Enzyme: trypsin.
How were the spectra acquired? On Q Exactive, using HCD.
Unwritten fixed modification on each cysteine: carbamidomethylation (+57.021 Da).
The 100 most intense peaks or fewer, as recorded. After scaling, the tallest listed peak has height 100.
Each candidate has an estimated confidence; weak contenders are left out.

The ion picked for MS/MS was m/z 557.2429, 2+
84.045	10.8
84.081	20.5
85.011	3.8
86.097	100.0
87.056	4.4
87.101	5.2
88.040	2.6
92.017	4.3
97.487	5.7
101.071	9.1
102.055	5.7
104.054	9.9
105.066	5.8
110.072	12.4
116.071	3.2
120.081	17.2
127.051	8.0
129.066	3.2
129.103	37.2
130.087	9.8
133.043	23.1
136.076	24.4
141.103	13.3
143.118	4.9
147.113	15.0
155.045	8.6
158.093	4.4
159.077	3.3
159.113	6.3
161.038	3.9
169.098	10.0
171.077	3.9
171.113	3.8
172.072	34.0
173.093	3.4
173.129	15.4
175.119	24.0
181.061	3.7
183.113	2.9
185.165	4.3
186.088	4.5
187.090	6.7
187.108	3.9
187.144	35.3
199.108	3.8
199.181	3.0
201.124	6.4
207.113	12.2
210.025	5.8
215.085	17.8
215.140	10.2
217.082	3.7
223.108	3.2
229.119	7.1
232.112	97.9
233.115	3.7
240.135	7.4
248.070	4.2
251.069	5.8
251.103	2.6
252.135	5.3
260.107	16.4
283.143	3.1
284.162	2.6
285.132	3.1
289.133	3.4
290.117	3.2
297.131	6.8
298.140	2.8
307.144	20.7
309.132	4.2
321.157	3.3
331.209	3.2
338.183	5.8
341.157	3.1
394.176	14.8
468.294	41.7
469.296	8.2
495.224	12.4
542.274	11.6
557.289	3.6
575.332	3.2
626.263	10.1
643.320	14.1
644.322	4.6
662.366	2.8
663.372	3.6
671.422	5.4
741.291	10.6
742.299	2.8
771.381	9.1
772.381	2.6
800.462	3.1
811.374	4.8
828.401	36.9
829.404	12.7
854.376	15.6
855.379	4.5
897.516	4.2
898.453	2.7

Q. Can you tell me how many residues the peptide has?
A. It has 9 residues.

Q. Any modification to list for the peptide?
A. No modifications to list.

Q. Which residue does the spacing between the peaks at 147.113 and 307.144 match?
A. Between the peaks lies a gap of 160.031, matching cysteine (C) with carbamidomethylation, for which the residue mass is 160.031.

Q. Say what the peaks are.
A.
y1 +K: 147.11
y2 +C: 307.14
y3 +S: 394.18
y4 +T: 495.22
y5 +M: 626.26
y6 +D: 741.29
y7 +L: 854.38
b2 +CV: 260.11
y1-H2O: 129.10
y1-NH3: 130.09
y2-H2O: 289.13
y2-NH3: 290.12
a1: 133.04
a2: 232.11
K-NH3 immonium: 84.08
L/I immonium: 86.10
D immonium: 88.04
M immonium: 104.05
L/I immonium iso1: 87.10
a2 iso1: 233.12
y6 iso1: 742.30
y7 iso1: 855.38

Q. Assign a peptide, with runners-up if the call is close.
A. CVLDMTSCK
How sure: very strong
Other contenders: -

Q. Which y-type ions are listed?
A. y1, y2, y3, y4, y5, y6 and y7.

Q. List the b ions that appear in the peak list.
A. b2.

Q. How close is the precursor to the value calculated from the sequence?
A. The calculated m/z equals 557.2405; accordingly, the error equals +4.3 ppm.

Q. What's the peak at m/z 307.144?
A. m/z 307.144 is due to y2, that is, the last 2 residues (CK), charge 1+.